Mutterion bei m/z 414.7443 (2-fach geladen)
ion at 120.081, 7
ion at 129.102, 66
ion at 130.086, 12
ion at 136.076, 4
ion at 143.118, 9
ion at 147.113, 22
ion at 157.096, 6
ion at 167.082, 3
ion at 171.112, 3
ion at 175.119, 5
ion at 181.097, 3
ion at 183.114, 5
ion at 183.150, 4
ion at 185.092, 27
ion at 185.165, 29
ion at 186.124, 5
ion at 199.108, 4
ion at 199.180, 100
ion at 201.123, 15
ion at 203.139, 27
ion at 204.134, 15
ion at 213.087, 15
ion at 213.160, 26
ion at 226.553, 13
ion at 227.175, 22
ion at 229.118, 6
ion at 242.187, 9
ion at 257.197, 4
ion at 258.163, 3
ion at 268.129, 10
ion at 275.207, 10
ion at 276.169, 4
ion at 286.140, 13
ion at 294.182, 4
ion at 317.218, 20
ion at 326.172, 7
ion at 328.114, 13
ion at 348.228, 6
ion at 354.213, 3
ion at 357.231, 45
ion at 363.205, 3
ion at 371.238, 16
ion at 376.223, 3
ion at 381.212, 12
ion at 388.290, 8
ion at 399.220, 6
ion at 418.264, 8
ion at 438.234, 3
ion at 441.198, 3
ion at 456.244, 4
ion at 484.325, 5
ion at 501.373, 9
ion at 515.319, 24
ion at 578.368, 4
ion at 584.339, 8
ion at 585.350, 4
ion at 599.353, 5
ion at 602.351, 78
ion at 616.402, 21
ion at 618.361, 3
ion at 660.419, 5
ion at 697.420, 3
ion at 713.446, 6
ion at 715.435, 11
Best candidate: DPDILKK
Reliability: tentative
Alternative assignments: DPDIIKK [tentative]
Mass alone cannot separate the I and L versions.
Precursor neutral mass: 827.474 Da
Marked peaks for the first candidate: 129.102 is y1-18 | 130.086 is y1-17 | 147.113 is y1 | 185.092 is a2 | 213.087 is b2 | 257.197 is y2-18 | 275.207 is y2 | 326.172 is internal PDI | 328.114 is b3 | 348.228 is y6-18^2+ | 357.231 is y6^2+ | 388.290 is y3 | 441.198 is b4 | 501.373 is y4 | 616.402 is y5

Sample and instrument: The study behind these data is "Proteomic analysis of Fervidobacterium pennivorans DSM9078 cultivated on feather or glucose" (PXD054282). Derived from Fervidobacterium pennivorans DSM 9078. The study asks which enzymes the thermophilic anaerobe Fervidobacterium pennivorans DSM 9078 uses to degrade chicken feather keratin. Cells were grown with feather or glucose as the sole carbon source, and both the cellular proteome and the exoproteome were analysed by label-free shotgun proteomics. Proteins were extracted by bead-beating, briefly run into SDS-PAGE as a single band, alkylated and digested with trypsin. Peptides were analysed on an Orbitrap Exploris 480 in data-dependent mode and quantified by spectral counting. Sample conditions: strain: DSM 9078; genome: CP003260. Protein cleavage by trypsin. Spectra were acquired on Orbitrap Exploris 480.